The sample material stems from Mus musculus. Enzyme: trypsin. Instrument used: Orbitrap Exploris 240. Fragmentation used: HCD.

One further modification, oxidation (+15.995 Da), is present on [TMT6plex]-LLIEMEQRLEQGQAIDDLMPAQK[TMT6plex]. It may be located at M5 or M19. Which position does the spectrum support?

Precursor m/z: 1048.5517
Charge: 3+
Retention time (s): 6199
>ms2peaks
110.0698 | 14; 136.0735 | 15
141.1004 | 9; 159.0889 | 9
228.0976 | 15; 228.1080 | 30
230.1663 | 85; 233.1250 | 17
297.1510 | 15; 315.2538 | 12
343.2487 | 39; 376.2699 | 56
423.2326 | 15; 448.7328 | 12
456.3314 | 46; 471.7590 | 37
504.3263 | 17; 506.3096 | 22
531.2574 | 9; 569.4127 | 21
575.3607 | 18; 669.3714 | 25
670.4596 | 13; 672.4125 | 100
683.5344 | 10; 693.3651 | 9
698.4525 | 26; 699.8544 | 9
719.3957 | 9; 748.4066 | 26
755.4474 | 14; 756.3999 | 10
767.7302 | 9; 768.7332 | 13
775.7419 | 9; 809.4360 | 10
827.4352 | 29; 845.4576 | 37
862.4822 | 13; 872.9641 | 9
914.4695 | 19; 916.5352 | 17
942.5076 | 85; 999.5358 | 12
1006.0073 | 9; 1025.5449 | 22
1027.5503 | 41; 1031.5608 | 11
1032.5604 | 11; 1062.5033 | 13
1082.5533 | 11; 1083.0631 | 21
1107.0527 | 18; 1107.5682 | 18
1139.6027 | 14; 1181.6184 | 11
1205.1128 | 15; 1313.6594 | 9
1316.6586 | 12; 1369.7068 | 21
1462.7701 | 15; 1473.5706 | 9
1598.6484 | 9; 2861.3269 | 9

[TMT6plex]-LLIEM[Oxidation]EQRLEQGQAIDDLMPAQK[TMT6plex], with M5 as the site. The observation of y6+ at 916.5352, b15++ at 999.5358 and y7+ at 1031.5608 is consistent with M5 and inconsistent with M19.

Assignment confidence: confident, 99%
Interpreted peaks: whole tag = 230.1663; int(PAQ) = 297.1510; a1+ = 315.2538; b1+ = 343.2487; y1+ = 376.2699; b2+ = 456.3314; y2+ = 504.3263; b3+ = 569.4127; y3+ = 575.3607; a4+ = 670.4596; y4+ = 672.4125; b4+ = 698.4525; y6+ = 916.5352; b15++ = 999.5358; y7+ = 1031.5608; y7+ M+1 = 1032.5604